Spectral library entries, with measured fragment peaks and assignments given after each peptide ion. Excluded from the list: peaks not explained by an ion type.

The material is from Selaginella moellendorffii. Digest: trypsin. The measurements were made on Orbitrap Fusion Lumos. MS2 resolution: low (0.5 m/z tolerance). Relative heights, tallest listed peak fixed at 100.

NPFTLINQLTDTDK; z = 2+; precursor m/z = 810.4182
460.36 12 b_4
478.32 12 y_4
555.45 18 b_5-H2O
573.50 13 b_5
579.43 29 y_5
669.53 21 b_6-NH3
686.55 40 b_6
692.43 16 y_6
705.12 20 y_12++
753.77 43 y_13++
801.66 64 p-H2O++
917.58 9 y_8-NH3
928.67 9 b_8
934.65 100 y_8
935.68 39 y_8 iso1
1024.72 26 b_9-NH3
1047.74 70 y_9
1048.76 29 y_9 iso1
1125.78 13 b_10-NH3
1142.85 11 b_10
1160.94 34 y_10
1161.90 22 y_10 iso1
1257.85 8 b_11
1261.94 53 y_11
1262.89 16 y_11 iso1
P(correct): 0.99

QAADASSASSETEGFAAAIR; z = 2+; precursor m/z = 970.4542
369.25 16 b_4-NH3
440.32 17 b_5-NH3
501.47 30 y_5
705.53 66 y_7
706.56 33 y_7 iso1
772.45 19 b_9-NH3
834.59 16 y_8
876.74 34 b_10
935.73 38 y_9
961.47 90 p-H2O++
1005.45 25 b_11
1064.75 65 y_10
1151.72 37 y_11
1218.62 25 b_13-NH3
1219.61 17 b_13-NH3 iso1
1238.89 100 y_12
1239.81 60 y_12 iso1
1309.94 42 y_13
1311.03 42 y_13 iso1
1396.89 27 y_14
1397.90 23 y_14 iso1
1422.81 24 b_15-NH3
1423.73 16 b_15-NH3 iso1
1484.01 37 y_15
1485.04 25 y_15 iso1
1555.10 16 y_16
1564.83 20 b_17-NH3
1582.07 19 b_17
P(correct): 0.99

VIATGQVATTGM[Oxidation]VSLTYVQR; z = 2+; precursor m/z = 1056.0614
565.48 10 y_4
666.63 20 y_5
669.50 11 b_7
740.71 10 b_8
864.38 30 y_16++
866.74 41 y_7
867.65 18 y_7 iso1
924.67 19 b_10-H2O
950.36 100 y_18++
965.83 10 y_8
1169.92 33 y_10
1170.91 29 y_10 iso1
1245.87 15 b_13
1246.94 10 b_13 iso1
1372.01 22 y_12
1373.10 19 y_12 iso1
1442.97 39 y_13
P(correct): 0.99